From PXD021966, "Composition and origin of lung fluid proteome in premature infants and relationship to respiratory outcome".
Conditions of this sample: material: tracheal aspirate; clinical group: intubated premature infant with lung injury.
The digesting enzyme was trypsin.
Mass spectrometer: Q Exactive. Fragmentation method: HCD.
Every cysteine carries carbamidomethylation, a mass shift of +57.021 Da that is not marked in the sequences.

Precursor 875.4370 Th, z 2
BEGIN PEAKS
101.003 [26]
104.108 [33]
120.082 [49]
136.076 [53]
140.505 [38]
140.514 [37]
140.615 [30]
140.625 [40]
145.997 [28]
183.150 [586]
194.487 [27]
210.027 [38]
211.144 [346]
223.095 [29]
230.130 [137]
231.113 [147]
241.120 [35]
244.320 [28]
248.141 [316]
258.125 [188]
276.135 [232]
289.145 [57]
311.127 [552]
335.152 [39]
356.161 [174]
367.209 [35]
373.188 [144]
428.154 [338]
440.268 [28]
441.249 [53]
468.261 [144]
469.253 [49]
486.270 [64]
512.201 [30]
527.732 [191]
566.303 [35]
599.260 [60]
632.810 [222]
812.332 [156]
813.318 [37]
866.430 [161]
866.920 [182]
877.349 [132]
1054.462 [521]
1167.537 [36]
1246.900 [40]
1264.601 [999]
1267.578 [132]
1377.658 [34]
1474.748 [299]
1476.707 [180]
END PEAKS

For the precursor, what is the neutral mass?
1748.859 Da, obtained as 2 × (m/z − 1.00728).

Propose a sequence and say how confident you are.
QFPIPLPYCWLCR - secure, 99%

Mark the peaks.
- 120.082: F immonium
- 136.076: Y immonium
- 183.150: int PI-CO
- 211.144: int PI
- 248.141: a2+
- 258.125: b2-H2O+
- 276.135: b2+
- 335.152: y2+
- 356.161: b3-NH3+
- 373.188: b3+
- 468.261: b4-H2O+
- 469.253: b4-NH3+
- 486.270: b4+
- 527.732: y7++
- 566.303: b5-NH3+
- 632.810: y9++
- 866.430: parent-H2O++
- 866.920: parent-NH3++
- 1054.462: y7+
- 1167.537: y8+
- 1264.601: y9+
- 1377.658: y10+
- 1474.748: y11+

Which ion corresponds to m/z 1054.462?
That's y7+ at m/z 1054.462, in other words the last 7 residues (PYCWLCR), charge 1+.

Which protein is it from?
Pulmonary surfactant-associated protein B (SFTPB, P07988), residues 200 to 212.

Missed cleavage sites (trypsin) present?
None.

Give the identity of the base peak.
The ion at m/z 1264.601 is y9+, corresponding to the last 9 residues (PLPYCWLCR), charge 1+.